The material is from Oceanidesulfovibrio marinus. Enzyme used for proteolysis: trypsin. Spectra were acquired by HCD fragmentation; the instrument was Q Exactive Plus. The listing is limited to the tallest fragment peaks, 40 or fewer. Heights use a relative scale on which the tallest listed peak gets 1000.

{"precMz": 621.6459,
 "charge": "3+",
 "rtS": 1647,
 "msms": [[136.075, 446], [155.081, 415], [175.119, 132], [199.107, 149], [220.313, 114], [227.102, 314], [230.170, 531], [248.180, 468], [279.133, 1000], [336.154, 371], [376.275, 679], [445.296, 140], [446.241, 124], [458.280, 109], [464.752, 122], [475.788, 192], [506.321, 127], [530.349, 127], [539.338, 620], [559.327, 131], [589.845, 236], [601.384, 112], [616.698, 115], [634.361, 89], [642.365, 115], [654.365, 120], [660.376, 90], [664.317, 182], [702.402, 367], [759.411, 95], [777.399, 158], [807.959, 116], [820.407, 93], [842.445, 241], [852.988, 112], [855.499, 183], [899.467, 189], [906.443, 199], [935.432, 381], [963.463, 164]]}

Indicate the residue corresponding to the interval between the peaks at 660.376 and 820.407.
The match is cysteine (C) with carbamidomethylation: gap 160.031, residue mass 160.031.

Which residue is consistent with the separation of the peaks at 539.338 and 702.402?
A difference of 163.064 is observed; it matches tyrosine (Y), residue mass 163.063.

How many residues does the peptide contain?
Length: 11 residues.

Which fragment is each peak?
136.075: Imm-Y
230.170: whole tag
376.275: y1
458.280: b2
464.752: y5 2+
539.338: y2
559.327: b3
642.365: b4-H2O
660.376: b4
702.402: y3
820.407: b5
935.432: b6

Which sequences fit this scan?
#1 [TMT6plex]-EVTTC[Carbamidomethyl]DPEYYK[TMT6plex] 99%

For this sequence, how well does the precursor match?
m/z calculated: 621.6464. Resulting error: -0.8 ppm.

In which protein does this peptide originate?
Leucine--tRNA ligase (leuS, A0ABX6NDF9), residues 123 to 133.

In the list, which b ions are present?
b2, b3, b4, b5 and b6.